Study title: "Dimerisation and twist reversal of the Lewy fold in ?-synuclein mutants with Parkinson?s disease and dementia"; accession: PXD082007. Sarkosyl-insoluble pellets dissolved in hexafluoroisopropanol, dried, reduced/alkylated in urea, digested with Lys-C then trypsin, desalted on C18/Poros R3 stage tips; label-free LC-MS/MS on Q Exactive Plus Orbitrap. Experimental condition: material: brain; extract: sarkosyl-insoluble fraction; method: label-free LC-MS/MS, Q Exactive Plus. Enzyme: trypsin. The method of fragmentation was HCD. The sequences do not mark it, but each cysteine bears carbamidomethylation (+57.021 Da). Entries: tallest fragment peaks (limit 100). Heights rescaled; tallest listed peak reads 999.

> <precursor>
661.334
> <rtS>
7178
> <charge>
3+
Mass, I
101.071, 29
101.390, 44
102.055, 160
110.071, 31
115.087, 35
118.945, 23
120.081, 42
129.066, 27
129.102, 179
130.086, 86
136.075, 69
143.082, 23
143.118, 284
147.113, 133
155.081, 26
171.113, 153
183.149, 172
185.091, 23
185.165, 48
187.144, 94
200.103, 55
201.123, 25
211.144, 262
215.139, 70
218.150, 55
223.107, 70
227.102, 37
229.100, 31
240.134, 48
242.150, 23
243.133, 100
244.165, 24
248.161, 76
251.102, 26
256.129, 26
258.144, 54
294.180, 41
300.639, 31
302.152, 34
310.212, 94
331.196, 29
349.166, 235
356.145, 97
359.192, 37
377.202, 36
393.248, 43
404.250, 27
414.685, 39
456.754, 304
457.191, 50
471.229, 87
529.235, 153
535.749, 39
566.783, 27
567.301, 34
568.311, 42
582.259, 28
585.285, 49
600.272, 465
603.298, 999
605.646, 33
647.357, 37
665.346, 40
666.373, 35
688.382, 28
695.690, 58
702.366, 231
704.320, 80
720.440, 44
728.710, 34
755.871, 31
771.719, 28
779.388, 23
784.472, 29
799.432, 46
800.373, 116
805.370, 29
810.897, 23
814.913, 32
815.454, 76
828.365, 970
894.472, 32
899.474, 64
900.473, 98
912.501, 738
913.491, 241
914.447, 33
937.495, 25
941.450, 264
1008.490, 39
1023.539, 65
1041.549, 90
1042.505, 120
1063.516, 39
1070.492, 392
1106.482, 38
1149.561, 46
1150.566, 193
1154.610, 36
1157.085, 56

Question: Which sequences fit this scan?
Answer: RQEDAPMIEPLVPEETK
Estimated confidence: very strong

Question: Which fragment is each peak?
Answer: 101.07 -> imm(Q) | 102.06 -> imm(E) | 129.10 -> y1-H2O | 130.09 -> y1-NH3 | 147.11 -> y1 | 183.15 -> int(PL-CO) | 211.14 -> int(PL) | 215.14 -> int(IE-CO) | 227.10 -> int(EP) | 229.10 -> int(PM) | 243.13 -> int(IE) | 248.16 -> y2 | 300.64 -> b5^2 | 302.15 -> y5^2 | 310.21 -> int(PLV) | 349.17 -> b6^2 | 356.15 -> int(PEE) | 359.19 -> y3-H2O | 377.20 -> y3 | 414.69 -> b7^2 | 456.75 -> y8^2 | 457.19 -> int(PEET) | 471.23 -> b8^2 | 529.24 -> b4 | 535.75 -> b9^2 | 582.26 -> b5-H2O | 585.29 -> y5-H2O | 600.27 -> b5 | 603.30 -> y5 | 665.35 -> int(PLVPEE) | 702.37 -> y6 | 800.37 -> a7 | 815.45 -> y7 | 828.37 -> b7 | 912.50 -> y8 | 941.45 -> b8 | 1023.54 -> y9-H2O | 1041.55 -> y9 | 1070.49 -> b9

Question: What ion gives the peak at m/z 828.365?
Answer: m/z 828.365: b7, the first 7 residues (RQEDAPM), charge 1+.